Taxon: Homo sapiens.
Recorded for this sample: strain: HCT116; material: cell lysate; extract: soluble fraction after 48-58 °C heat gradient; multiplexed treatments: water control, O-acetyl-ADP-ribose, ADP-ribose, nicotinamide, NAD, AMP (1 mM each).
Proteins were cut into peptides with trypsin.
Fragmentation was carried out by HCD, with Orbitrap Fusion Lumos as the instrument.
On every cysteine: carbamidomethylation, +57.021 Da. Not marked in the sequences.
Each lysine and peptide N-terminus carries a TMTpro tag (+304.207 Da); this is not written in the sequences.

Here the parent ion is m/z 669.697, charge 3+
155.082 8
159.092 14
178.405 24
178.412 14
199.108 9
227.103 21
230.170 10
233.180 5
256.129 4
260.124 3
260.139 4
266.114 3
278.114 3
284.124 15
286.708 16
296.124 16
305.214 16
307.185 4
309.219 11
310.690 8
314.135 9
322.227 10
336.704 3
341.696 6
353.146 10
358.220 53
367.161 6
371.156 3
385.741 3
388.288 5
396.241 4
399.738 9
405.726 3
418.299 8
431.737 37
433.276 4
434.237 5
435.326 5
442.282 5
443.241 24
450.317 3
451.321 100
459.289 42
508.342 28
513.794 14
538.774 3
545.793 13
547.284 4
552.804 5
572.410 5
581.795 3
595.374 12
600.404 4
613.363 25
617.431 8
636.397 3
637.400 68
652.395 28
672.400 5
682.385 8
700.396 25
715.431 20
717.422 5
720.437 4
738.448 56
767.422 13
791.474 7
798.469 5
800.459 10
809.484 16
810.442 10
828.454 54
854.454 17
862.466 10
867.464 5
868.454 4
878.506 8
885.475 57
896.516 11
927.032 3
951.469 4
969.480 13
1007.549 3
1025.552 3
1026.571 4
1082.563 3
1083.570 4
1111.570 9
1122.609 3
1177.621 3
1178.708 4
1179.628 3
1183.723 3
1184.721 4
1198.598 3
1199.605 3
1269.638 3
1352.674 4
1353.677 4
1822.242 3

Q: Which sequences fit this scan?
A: PGPGSQGPESATWK
Confidence in the match: 99%

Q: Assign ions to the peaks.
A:
internal GP	155.082
Imm-W	159.092
internal PE-CO	199.108
internal PE	227.103
internal SAT	260.124
internal GPE-H2O	266.114
internal GPE	284.124
internal PES-H2O	296.124
tag ion	305.214
y2-NH3++	310.690
internal PES	314.135
internal GPES	371.156
y4-H2O++	396.241
y1	451.321
b2	459.289
y7-H2O++	552.804
b4	613.363
y2	637.400
a5	672.400
b5-H2O	682.385
b5	700.396
y3-H2O	720.437
y3	738.448
y4-H2O	791.474
a6	800.459
y4	809.484
b6-H2O	810.442
b6	828.454
b7-H2O	867.464
b7-NH3	868.454
y5-H2O	878.506
b7	885.475
y5	896.516
y6-H2O	1007.549
y6	1025.552
a9	1083.570
b9	1111.570
y7	1122.609
y8	1179.628
b10	1198.598
b10 13C	1199.605
b11	1269.638
b12-H2O	1352.674
b12-H2O 13C	1353.677

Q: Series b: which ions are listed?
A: b2, b4, b5, b6, b7, b9, b10 and b11.